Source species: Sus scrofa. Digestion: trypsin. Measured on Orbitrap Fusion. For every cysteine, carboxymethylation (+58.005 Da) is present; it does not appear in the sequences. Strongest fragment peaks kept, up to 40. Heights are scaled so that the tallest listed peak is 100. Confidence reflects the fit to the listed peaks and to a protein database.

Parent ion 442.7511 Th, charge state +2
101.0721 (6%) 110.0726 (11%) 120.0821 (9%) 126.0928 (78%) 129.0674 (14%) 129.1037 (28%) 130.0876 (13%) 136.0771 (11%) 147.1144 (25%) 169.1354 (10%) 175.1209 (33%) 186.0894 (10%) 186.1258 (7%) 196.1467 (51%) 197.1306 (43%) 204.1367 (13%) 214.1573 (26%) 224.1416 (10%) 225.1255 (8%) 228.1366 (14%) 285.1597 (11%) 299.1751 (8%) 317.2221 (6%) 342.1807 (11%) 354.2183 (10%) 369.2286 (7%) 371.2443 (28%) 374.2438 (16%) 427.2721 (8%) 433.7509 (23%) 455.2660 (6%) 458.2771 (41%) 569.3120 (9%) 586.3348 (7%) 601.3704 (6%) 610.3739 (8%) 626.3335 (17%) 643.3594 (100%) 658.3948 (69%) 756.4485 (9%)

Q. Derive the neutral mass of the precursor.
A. 883.488 Da, where the mass equals 2 times (m/z − 1.00728).

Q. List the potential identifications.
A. QIGQSPVR
P(correct): 99%

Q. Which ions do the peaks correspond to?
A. 101.0721 a1; 169.1354 PV-CO internal; 175.1209 y1; 186.0894 GQ internal; 197.1306 PV internal; 214.1573 a2; 224.1416 b2-H2O; 225.1255 b2-NH3; 285.1597 y5-NH3++; 299.1751 b3; 354.2183 y3-NH3; 371.2443 y3; 433.7509 parent-H2O++; 458.2771 y4; 569.3120 y5-NH3; 586.3348 y5; 626.3335 y6-NH3; 643.3594 y6; 756.4485 y7

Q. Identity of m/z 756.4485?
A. Ion y7 is the peak at m/z 756.4485: the last 7 residues (IGQSPVR), charge 1+.

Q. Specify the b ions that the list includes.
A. b3.

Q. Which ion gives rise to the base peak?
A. m/z 643.3594, ion y6, the last 6 residues (GQSPVR), charge 1+.

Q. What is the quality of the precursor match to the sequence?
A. The calculated m/z is 442.7511, so the error is +0.1 ppm.